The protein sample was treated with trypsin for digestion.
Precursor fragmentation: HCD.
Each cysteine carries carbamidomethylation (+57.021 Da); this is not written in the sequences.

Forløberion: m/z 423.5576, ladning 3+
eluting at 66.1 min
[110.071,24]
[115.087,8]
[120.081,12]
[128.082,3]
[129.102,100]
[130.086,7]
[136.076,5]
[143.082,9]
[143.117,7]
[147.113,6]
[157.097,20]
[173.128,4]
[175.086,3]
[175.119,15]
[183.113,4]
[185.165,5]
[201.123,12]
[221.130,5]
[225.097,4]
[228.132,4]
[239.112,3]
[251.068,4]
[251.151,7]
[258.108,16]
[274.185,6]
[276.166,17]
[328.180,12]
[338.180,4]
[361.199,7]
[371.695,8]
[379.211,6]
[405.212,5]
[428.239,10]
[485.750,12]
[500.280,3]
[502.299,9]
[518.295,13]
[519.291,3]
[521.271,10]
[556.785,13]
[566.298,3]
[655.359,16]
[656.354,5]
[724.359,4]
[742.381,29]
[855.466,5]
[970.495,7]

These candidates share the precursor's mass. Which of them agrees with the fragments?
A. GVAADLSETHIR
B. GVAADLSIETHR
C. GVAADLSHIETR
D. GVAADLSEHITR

Final answer: C, GVAADLSHIETR. In terms of matched b and y ions, the counts are 13 for A, 13 for B, 16 for C and 14 for D.

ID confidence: 0.99
Assignments: 175.119 (y_1) | 276.166 (y_2) | 405.212 (y_3) | 518.295 (y_4) | 655.359 (y_5) | 328.180 (y_5(2+)) | 742.381 (y_6) | 371.695 (y_6(2+)) | 855.466 (y_7) | 428.239 (y_7(2+)) | 970.495 (y_8) | 485.750 (y_8(2+)) | 521.271 (y_9(2+)) | 556.785 (y_10(2+)) | 157.097 (b_2) | 228.132 (b_3) | 500.280 (y_4-18) | 129.102 (a_2) | 115.087 (int AA-28) | 143.082 (int AA) | 173.128 (int LS-28) | 183.113 (int LS-18) | 201.123 (int LS) | 225.097 (int SH) | 251.151 (int HI) | 258.108 (int AAD) | 338.180 (int LSH) | 110.071 (immonium H)